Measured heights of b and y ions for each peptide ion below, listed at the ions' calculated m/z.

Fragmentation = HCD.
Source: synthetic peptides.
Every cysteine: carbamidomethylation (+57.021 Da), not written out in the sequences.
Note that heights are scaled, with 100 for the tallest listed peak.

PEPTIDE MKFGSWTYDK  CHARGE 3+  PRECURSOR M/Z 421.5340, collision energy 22
526.25 / 100 y4+;
566.28 / 90 y9++;
425.20 / 65 y3+;
147.11 / 26 y1+;
262.14 / 20 y2+;
263.63 / 18 y4++;
856.38 / 14 y7+;
260.14 / 13 b2+;
356.67 / 11 y5++;
502.23 / 10 y8++;
712.33 / 9 y5+;
551.26 / 9 b5+;
369.18 / 8 b6++;
737.34 / 8 b6+;
407.21 / 5 b3+;
1003.45 / 5 y8+;
213.11 / 3 y3++;
276.14 / 2 b5++;
799.36 / 2 y6+;
838.39 / 2 b7+;
419.70 / 2 b7++

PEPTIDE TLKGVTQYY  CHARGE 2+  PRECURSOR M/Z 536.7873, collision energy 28
728.43 / 100 b7+;
182.08 / 78 y1+;
345.14 / 67 y2+;
891.49 / 42 b8+;
858.44 / 27 y7+;
499.32 / 21 b5+;
364.72 / 12 b7++;
215.14 / 12 b2+;
600.37 / 12 b6+;
574.25 / 5 y4+;
446.25 / 5 b8++;
400.26 / 5 b4+;
343.23 / 3 b3+;
473.20 / 3 y3+;
971.52 / 2 y8+;
300.69 / 2 b6++

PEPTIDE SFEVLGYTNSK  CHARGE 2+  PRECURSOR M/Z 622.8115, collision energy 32
669.32 / 100 y6+;
364.15 / 78 b3+;
235.11 / 74 b2+;
782.40 / 72 y7+;
881.47 / 30 y8+;
449.24 / 26 y4+;
1010.52 / 26 y9+;
463.22 / 19 b4+;
348.19 / 17 y3+;
612.30 / 16 y5+;
234.14 / 8 y2+;
391.71 / 2 y7++;
576.30 / 2 b5+;
147.11 / 2 y1+;
633.32 / 1 b6+;
441.24 / 1 y8++

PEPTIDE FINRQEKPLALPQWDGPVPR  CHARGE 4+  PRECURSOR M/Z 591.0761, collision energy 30
525.31 / 100 y5+;
655.88 / 85 b11++;
768.44 / 55 b13++;
640.34 / 48 y6+;
468.29 / 36 y4+;
826.42 / 36 y7+;
599.34 / 25 b10++;
788.40 / 22 b6+;
272.17 / 20 y2+;
234.65 / 10 y4++;
916.50 / 10 b7+;
704.41 / 8 b12++;
371.24 / 7 y3+;
263.16 / 7 y5++;
261.16 / 5 b2+;
582.81 / 5 y10++;
1310.76 / 5 b11+;
1197.67 / 4 b10+;
175.12 / 3 y1+